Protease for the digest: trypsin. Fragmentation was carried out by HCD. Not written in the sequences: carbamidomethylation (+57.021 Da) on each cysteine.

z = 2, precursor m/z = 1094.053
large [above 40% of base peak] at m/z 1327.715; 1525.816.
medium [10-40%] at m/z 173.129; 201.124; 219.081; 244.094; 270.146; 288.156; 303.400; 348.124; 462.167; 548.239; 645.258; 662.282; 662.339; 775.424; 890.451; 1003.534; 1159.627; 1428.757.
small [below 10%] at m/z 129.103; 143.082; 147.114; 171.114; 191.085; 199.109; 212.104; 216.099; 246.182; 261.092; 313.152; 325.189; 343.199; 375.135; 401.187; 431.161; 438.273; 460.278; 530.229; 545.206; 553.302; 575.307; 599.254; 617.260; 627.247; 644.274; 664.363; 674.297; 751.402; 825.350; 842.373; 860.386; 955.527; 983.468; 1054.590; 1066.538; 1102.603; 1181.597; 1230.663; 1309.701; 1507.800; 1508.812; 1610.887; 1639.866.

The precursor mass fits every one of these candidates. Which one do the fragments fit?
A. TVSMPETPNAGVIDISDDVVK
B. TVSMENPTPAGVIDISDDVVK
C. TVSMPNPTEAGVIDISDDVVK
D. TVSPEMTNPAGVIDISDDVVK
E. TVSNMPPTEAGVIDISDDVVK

The answer is TVSMENPTPAGVIDISDDVVK, option B.

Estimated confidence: very strong, 99%
Labelled peaks: y13 1327.715, y15 1525.816, y6 662.339, y9 1003.534, y11 1159.627, y8 890.451, b3 288.156, y7 775.424, int. SM 219.081, b3-H2O 270.146, int. SMEN 462.167, b2 201.124, a2 173.129, int. SME 348.124, b6-NH3 645.258, b6 662.282, b5 548.239, int. EN 244.094, y14 1428.757, b6-H2O 644.274, y16 1639.866, b4-H2O 401.187, b5-H2O 530.229, int. MEN 375.135, int. SM-CO 191.085, y13++ 664.363, y12 1230.663, y4 460.278, int. PAGVID 553.302, int. PAGV 325.189, y1 147.114, y15-H2O isotope 1508.812, int. NP 212.104, y2 246.182, y1-H2O 129.103, y15-H2O 1507.800, int. ME 261.092, int. NPT 313.152, b8-H2O 842.373, int. PT-CO 171.114, y10 1102.603, int. EN-CO 216.099, int. PAGVI 438.273, b8 860.386, int. PT 199.109, y13-H2O 1309.701, y5 575.307